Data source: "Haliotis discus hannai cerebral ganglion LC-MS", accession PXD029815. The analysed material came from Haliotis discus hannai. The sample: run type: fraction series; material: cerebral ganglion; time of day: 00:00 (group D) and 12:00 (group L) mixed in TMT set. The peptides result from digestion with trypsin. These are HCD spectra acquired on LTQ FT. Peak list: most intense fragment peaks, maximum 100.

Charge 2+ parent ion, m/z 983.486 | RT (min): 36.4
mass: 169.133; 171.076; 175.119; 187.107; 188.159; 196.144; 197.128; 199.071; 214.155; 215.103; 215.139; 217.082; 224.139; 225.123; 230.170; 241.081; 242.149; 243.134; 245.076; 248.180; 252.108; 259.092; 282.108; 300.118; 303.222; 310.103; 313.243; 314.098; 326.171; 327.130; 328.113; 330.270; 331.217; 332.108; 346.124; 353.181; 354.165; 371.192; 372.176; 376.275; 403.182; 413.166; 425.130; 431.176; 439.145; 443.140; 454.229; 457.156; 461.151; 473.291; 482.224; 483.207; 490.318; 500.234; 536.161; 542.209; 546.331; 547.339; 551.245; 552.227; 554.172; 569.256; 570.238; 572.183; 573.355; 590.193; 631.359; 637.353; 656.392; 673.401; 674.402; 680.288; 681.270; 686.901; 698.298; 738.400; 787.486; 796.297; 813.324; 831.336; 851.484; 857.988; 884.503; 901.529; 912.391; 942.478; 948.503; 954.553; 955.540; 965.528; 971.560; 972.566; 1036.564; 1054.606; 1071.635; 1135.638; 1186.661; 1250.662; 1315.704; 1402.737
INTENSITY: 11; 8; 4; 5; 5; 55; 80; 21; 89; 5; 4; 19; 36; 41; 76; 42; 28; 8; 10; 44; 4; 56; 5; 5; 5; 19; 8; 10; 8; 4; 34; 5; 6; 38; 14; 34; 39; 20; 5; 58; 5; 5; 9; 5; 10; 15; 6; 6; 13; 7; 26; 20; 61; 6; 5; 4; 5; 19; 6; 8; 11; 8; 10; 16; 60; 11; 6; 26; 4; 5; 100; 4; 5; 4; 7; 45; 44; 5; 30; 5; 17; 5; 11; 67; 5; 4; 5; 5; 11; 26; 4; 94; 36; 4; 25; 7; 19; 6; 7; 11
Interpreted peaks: {"376.275": "y1+ +K[TMT6plex]", "490.318": "y2+ +N", "637.353": "y3+ +M[Oxidation]", "738.400": "y4+ +T", "851.484": "y5+ +L", "965.528": "y6+ +N", "1036.564": "y7+ +A", "1135.638": "y8+ +V", "1250.662": "y9+ +D", "242.149": "b2+ +QI", "371.192": "b3+ +E", "500.234": "b4+ +E", "831.336": "b7+ +SED", "473.291": "y2-NH3+", "573.355": "y3-CH4SO+", "674.402": "y4-CH4SO+", "787.486": "y5-CH4SO+", "901.529": "y6-CH4SO+", "948.503": "y6-NH3+", "972.566": "y7-CH4SO+", "1071.635": "y8-CH4SO+", "1186.661": "y9-CH4SO+", "1315.704": "y10-CH4SO+", "1402.737": "y11-CH4SO+", "224.139": "b2-H2O+", "225.123": "b2-NH3+", "353.181": "b3-H2O+", "354.165": "b3-NH3+", "482.224": "b4-H2O+", "483.207": "b4-NH3+", "569.256": "b5-H2O+", "570.238": "b5-NH3+", "698.298": "b6-H2O+", "813.324": "b7-H2O+", "912.391": "b8-H2O+", "214.155": "a2+", "314.098": "int(SED-H2O)", "328.113": "int(EES-H2O)", "332.108": "int(SED)", "346.124": "int(EES)", "372.176": "int(IEE)", "431.176": "int(SEDV)", "461.151": "int(ESED)", "230.170": "whole tag"}
Likeliest peptide: QIEESEDVANLTM[Oxidation]NK[TMT6plex]
Reliability: near certain, 99%
Not ruled out: nothing close
Mods: oxidation on M13 and a TMT 6/10/11-plex tag on K15
Theoretical neutral mass: 1964.9564 Da
Bond coverage: 12 of 14
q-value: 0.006
From protein: Paramyosin (A0A286QYA2)
Precursor neutral mass: 1964.957 Da
Order taken from the database: Q1-I2, S5-E6